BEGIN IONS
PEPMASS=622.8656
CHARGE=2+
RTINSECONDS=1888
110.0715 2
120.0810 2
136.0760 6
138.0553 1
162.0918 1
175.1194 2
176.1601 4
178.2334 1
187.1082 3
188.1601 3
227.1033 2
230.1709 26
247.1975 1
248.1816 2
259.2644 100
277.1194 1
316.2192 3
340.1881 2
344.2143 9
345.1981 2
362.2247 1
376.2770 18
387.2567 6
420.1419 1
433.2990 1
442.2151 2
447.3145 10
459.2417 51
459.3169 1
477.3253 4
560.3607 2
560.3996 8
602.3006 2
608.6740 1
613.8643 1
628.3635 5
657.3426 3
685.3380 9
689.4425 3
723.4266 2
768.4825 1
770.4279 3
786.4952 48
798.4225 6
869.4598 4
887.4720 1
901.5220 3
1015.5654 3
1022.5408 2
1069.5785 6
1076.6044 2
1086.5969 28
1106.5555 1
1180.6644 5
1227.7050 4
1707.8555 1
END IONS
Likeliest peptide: [TMT6plex]-NDPELAK[TMT6plex], probability 99%
Mods: a TMT 6/10/11-plex tag on the N-terminus and a TMT 6/10/11-plex tag on K7
Molecular formula: C49[13C]8H95N11[15N]2O17
Mass error: -0.9 ppm
Marked peaks:
227.1033 int(PE)
230.1709 tag ion
316.2192 a1
340.1881 int(PEL)
344.2143 b1
376.2770 y1
442.2151 b2-NH3
447.3145 y2
459.2417 b2
560.3996 y3
613.8643 precursor-H2O++
657.3426 a4
685.3380 b4
689.4425 y4
768.4825 y5-H2O
770.4279 a5
786.4952 y5
798.4225 b5
869.4598 b6
901.5220 y6

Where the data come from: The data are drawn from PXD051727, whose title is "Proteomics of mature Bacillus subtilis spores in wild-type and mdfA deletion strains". Organism(s): Bacillus subtilis PY79. The sample: strain: PY79; material: mature spores; extract: high pH reversed-phase peptide fraction; fraction: 1. enzyme=trypsin. The experiment used Orbitrap Fusion as its mass spectrometer.